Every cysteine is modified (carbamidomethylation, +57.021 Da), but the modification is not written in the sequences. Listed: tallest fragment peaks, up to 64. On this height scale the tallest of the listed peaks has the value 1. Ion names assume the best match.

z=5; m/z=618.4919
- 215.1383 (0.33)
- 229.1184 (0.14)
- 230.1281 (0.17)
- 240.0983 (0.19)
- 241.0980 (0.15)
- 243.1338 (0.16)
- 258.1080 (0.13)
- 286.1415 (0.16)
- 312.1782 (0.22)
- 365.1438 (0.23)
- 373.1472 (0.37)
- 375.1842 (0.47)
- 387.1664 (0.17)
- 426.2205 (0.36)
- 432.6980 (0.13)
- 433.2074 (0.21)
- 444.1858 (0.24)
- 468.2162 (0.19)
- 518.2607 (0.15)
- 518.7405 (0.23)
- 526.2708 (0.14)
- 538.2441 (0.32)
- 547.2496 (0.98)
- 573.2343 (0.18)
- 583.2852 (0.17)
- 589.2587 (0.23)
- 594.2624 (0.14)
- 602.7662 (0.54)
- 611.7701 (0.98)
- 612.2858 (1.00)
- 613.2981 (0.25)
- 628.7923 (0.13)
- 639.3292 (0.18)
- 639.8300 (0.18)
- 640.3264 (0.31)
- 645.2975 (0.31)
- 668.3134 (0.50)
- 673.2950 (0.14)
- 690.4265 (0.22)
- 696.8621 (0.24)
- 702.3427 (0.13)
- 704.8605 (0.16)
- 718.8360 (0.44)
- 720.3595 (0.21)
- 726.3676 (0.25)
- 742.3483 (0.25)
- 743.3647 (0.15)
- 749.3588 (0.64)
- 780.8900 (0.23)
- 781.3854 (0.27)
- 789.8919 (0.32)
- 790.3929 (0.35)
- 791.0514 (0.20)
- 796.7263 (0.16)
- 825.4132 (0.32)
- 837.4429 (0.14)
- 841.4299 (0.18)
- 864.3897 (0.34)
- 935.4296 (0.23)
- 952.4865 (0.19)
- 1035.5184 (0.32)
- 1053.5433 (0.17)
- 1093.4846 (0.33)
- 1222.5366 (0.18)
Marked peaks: 215.1383 internal-LT; 240.0983 internal-EQ-H2O; 243.1338 internal-LE; 258.1080 internal-EQ; 312.1782 y2; 373.1472 b3; 375.1842 y5²⁺; 387.1664 internal-EWA; 426.2205 y3; 432.6980 y6²⁺; 444.1858 b4; 468.2162 y7²⁺; 518.7405 y8²⁺; 538.2441 y9-H2O²⁺; 547.2496 y9²⁺; 573.2343 b5; 602.7662 y10-H2O²⁺; 611.7701 y10²⁺; 645.2975 internal-PDFRE; 668.3134 y11²⁺; 673.2950 b11²⁺; 718.8360 y12²⁺; 742.3483 internal-PDFREP; 749.3588 y5; 796.7263 y20³⁺; 864.3897 y6; 935.4296 y7; 1093.4846 y9; 1222.5366 y10
Leading candidate: GEWAEQPDFREPPLTLEGTADHWNHR (0.99)
Mods: none; Intensity explained: 55%; Backbone bonds with an ion: 15 of 25; Taxon: Cupriavidus metallidurans; Measured neutral mass: 3087.423 Da

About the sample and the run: Organism: Cupriavidus metallidurans CH34. Recorded for this sample: medium: Tris-buffered mineral salt medium with sodium gluconate. Proteolysis was carried out with trypsin. The spectra come from Orbitrap Exploris 480, and fragmentation was by HCD.